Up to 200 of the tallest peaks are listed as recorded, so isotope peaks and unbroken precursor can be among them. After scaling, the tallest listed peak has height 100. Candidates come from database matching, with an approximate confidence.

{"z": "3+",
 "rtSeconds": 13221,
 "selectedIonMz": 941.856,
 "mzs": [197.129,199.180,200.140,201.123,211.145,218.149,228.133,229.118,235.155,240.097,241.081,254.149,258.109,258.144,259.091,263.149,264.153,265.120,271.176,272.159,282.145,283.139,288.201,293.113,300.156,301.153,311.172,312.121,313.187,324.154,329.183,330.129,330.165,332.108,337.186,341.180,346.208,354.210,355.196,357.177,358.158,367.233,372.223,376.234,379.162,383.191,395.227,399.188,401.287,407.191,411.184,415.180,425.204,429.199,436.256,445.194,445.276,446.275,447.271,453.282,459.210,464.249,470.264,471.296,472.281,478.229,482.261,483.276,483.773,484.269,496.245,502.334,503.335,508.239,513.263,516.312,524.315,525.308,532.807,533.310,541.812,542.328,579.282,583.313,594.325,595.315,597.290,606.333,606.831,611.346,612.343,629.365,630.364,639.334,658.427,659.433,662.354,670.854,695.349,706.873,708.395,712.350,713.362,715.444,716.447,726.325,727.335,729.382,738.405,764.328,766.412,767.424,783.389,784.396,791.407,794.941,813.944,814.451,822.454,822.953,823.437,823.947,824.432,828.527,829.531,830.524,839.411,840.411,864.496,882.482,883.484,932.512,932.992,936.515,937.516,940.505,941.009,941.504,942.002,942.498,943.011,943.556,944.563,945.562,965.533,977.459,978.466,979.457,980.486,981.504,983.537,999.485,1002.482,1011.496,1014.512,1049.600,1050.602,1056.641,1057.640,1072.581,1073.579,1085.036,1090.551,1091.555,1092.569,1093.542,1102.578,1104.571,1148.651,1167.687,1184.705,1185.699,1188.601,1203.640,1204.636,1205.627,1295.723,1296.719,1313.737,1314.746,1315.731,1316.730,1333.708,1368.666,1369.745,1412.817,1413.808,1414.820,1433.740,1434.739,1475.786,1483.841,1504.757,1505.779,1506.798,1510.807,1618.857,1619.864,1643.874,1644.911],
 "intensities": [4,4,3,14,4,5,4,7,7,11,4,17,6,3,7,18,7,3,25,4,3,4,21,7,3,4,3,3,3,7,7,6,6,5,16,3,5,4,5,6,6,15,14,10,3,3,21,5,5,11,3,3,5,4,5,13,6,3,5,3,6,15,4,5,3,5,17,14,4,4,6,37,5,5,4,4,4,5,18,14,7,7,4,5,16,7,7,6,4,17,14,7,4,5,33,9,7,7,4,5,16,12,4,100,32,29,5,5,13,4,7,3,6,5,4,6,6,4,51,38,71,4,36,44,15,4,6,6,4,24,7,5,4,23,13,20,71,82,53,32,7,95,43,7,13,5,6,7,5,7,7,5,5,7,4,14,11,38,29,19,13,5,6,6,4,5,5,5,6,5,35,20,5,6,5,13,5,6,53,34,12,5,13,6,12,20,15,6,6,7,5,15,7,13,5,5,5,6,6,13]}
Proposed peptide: [Carbamyl]-VKTVASPGVTVEEAVEQIDIGGVTLLR (prob. 0.99)
Modified residues: carbamylation on the N-terminus
Chemical formula: C123H211N33O42
Calculated mass: 2822.5389 Da
Protein match: Bifunctional purine biosynthesis protein ATIC (ATIC, P31939)
Location: 107-133
Observed mass: 2822.546 Da
Residues the ladder does not order: V1-K2, P7-V11, G22-V23, L26-R27
Labelled peaks:
* 201.123 = internal TV
* 228.133 = internal IGG
* 229.118 = internal VE
* 240.097 = internal EQ-H2O
* 241.081 = internal EE-H2O
* 254.149 = b_2-NH3
* 258.109 = internal EQ
* 258.144 = internal VAS
* 259.091 = internal EE
* 271.176 = b_2
* 272.159 = internal TVA
* 282.145 = internal EAV-H2O
* 288.201 = y_2
* 300.156 = internal EAV
* 312.121 = internal EEA-H2O
* 330.129 = internal EEA
* 330.165 = internal TVE
* 341.180 = internal SPGV
* 354.210 = b_3-H2O
* 355.196 = b_3-NH3
* 357.177 = internal VEQ
* 358.158 = internal VEE
* 372.223 = b_3
* 401.287 = y_3
* 429.199 = internal VEEA
* 453.282 = b_4-H2O
* 459.210 = internal TVEE
* 471.296 = b_4
* 472.281 = y_9++
* 483.276 = b_10-H2O++
* 502.334 = y_4
* 503.335 = y_4 isotope
* 524.315 = b_5-H2O
* 532.807 = b_11-H2O++
* 533.310 = b_11-H2O++ isotope
* 541.812 = b_11++
* 542.328 = b_5
* 606.333 = b_12++
* 606.831 = b_12++ isotope
* 611.346 = b_6-H2O
* 629.365 = b_6
* 630.364 = b_6 isotope
* 658.427 = y_6
* 659.433 = y_6 isotope
* 670.854 = b_13++
* 708.395 = b_7-H2O
* 715.444 = y_7
* 716.447 = y_7 isotope
* 766.412 = b_8-NH3
* 828.527 = y_8
* 829.531 = y_8 isotope
* 864.496 = b_9-H2O
* 943.556 = y_9
* 944.563 = y_9 isotope
* 945.562 = y_9 2nd isotope
* 965.533 = b_10-H2O
* 1056.641 = y_10
* 1057.640 = y_10 isotope
* 1184.705 = y_11
* 1185.699 = y_11 isotope
* 1295.723 = y_12-H2O
* 1296.719 = y_12-NH3
* 1313.737 = y_12
* 1314.746 = y_12 isotope
* 1412.817 = y_13
* 1483.841 = y_14
* 1510.807 = b_15

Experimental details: This sample is of Homo sapiens origin. Sample details: strain: LoVo. Fragmentation mode: HCD.